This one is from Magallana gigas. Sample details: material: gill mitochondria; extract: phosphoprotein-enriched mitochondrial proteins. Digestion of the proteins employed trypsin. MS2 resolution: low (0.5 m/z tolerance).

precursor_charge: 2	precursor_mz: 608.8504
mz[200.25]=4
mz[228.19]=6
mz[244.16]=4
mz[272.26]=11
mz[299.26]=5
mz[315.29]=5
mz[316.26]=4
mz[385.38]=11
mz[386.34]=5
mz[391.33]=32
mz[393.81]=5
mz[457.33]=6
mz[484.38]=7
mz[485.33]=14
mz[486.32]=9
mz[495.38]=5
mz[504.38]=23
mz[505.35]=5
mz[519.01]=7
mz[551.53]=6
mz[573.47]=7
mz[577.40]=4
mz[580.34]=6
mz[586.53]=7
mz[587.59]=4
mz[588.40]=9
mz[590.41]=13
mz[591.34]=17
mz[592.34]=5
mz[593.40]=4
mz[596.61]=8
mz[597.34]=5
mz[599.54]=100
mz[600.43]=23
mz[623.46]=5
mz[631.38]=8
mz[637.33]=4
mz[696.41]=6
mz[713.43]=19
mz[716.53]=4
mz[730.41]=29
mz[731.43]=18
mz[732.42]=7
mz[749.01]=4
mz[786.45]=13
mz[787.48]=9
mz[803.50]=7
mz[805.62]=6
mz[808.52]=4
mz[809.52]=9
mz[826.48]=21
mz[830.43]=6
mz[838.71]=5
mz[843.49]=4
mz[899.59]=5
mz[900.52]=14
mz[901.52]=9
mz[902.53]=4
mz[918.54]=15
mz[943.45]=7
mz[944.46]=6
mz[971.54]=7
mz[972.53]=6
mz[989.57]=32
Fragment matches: a2 = 200.25, b2 = 228.19, b3 = 299.26, y3 = 391.33, y9++ = 495.38, y4 = 504.38, y4 isotope = 505.35, b6-NH3 = 597.34, parent-H2O++ = 599.54, b7-NH3 = 696.41, b7 = 713.43, y6 = 716.53, y7-NH3 = 786.45, y7 = 803.50, b8-H2O = 808.52, b8-NH3 = 809.52, b8 = 826.48, y8-H2O = 900.52, y8 = 918.54, y9-H2O = 971.54, y9 = 989.57
Sequence: NLADSLVIPFK [secure, 99%]
Mods: none | Calculated mass: 1215.6863 Da | Intensity explained: 50% | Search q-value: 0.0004 | Measured neutral mass: 1215.686 Da